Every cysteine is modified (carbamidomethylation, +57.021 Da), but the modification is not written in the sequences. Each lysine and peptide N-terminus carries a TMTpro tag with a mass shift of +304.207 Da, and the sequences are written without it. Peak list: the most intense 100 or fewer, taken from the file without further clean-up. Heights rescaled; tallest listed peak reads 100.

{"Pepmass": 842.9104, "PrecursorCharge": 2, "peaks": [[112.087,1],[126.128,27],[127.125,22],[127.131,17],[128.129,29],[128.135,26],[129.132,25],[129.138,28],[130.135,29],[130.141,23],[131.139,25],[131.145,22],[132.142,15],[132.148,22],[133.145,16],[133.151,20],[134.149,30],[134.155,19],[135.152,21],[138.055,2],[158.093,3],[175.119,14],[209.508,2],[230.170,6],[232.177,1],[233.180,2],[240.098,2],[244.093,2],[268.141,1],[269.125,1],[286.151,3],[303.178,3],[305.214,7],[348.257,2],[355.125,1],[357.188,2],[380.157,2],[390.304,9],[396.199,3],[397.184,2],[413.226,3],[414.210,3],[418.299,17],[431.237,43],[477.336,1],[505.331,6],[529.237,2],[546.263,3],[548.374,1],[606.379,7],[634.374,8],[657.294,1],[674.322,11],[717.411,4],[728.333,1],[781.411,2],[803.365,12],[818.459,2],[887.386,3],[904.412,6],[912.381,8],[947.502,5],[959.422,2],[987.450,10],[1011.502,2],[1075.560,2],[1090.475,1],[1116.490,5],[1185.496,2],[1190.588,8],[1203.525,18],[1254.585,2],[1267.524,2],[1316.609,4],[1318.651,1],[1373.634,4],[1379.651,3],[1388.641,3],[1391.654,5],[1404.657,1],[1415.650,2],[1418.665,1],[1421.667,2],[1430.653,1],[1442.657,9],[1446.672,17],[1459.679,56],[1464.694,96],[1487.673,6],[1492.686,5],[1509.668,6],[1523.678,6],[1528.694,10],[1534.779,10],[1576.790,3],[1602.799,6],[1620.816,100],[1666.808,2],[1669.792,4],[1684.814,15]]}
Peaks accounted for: 175.119 -> y1 +R | 303.178 -> y2 +Q | 431.237 -> y3 +Q | 546.263 -> y4 +D | 674.322 -> y5 +Q | 803.365 -> y6 +E | 904.412 -> y7 +T | 1267.524 -> y10 +SEM[Oxidation] | 418.299 -> b1 +L | 505.331 -> b2 +S | 634.374 -> b3 +E | 781.411 -> b4 +M[Oxidation] | 1011.502 -> b6 +TE | 1254.585 -> b8 +QD | 158.093 -> y1-NH3 | 286.151 -> y2-NH3 | 413.226 -> y3-H2O | 414.210 -> y3-NH3 | 529.237 -> y4-NH3 | 657.294 -> y5-NH3 | 887.386 -> y7-NH3 | 987.450 -> y8-CH4SO | 1116.490 -> y9-CH4SO | 1203.525 -> y10-CH4SO | 717.411 -> b4-CH4SO | 818.459 -> b5-CH4SO | 947.502 -> b6-CH4SO | 1075.560 -> b7-CH4SO | 1190.588 -> b8-CH4SO | 1318.651 -> b9-CH4SO | 1492.686 -> b10-H2O | 390.304 -> a1 | 477.336 -> a2 | 606.379 -> a3 | 1684.814 -> precursor | 112.087 -> immonium R-NH3 | 305.214 -> tag ion | 126.128 -> tag reporter | 127.125 -> tag reporter | 127.131 -> tag reporter | 128.129 -> tag reporter | 128.135 -> tag reporter | 129.132 -> tag reporter | 129.138 -> tag reporter | 130.135 -> tag reporter | 130.141 -> tag reporter | 131.139 -> tag reporter | 131.145 -> tag reporter | 132.142 -> tag reporter | 132.148 -> tag reporter | 133.145 -> tag reporter | 133.151 -> tag reporter | 134.149 -> tag reporter | 134.155 -> tag reporter | 135.152 -> tag reporter
Candidate: LSEM[Oxidation]TEQDQQR
Assignment confidence: near certain, 99%
Next best: none
Mods: oxidation on M4
Formula: C61[13C]7H114N18[15N]2O27S
Precursor mass error: +0.2 ppm
Explained intensity: 62%
Backbone bonds with an ion: 10 of 10
Source protein: Creatine kinase S-type, mitochondrial (CKMT2, P17540)
Organism: Homo sapiens
Order not shown by the fragments: none

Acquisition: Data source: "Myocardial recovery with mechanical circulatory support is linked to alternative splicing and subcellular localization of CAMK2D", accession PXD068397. The sample analysed here came from Homo sapiens. Peptides were generated by digestion with trypsin. Acquired on Q Exactive HF-X. Multiply charged fragments may be listed at their singly charged m/z, since the data were charge-deconvoluted.